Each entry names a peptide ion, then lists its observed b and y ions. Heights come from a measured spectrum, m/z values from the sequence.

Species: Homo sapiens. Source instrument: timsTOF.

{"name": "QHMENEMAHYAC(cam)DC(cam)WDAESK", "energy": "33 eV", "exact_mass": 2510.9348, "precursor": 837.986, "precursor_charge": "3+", "Mz": [1541.578, 1241.456, 1183.422, 1170.419, 1123.916, 1075.385, 1058.396, 1010.388, 993.874, 971.371, 900.334, 895.361, 872.332, 769.293, 671.769, 636.250, 585.713, 554.719, 549.251, 434.225, 397.165, 363.187, 266.125, 234.145], "abundance": [22, 30, 83, 49, 100, 61, 30, 38, 47, 27, 73, 36, 95, 44, 42, 61, 89, 71, 60, 68, 83, 48, 27, 68], "assignment": ["y12", "y10", "b19(2+)", "y9", "y18(2+)", "b17(2+)", "y17(2+)", "y8", "y16(2+)", "b8", "b7", "y7", "y14(2+)", "b6", "b11(2+)", "b10(2+)", "y9(2+)", "b9(2+)", "y5", "y4", "b3", "y3", "b2", "y2"]}

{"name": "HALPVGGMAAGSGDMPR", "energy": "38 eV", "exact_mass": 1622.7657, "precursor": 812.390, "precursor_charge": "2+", "Mz": [1415.677, 1302.593, 1106.472, 905.466, 790.351, 763.392, 403.212, 322.187], "abundance": [20, 100, 34, 39, 63, 31, 59, 43], "assignment": ["y15", "y14", "y12", "b10", "y8", "b8", "y3", "b3"]}

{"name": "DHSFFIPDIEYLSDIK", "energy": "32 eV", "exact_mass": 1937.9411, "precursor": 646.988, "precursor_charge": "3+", "Mz": [1201.552, 1192.610, 1095.557, 1072.510, 980.530, 959.426, 867.446, 844.399, 747.346, 738.403, 682.812, 634.262, 596.808, 575.340, 487.194, 462.256, 375.224, 340.125, 260.197, 253.093], "abundance": [15, 34, 15, 15, 13, 21, 12, 14, 54, 60, 35, 100, 21, 17, 55, 30, 31, 30, 17, 22], "assignment": ["b10", "y10", "y9", "b9", "y8", "b8", "y7", "b7", "b6", "y6", "b11(2+)", "b5", "y10(2+)", "y5", "b4", "y4", "y3", "b3", "y2", "b2"]}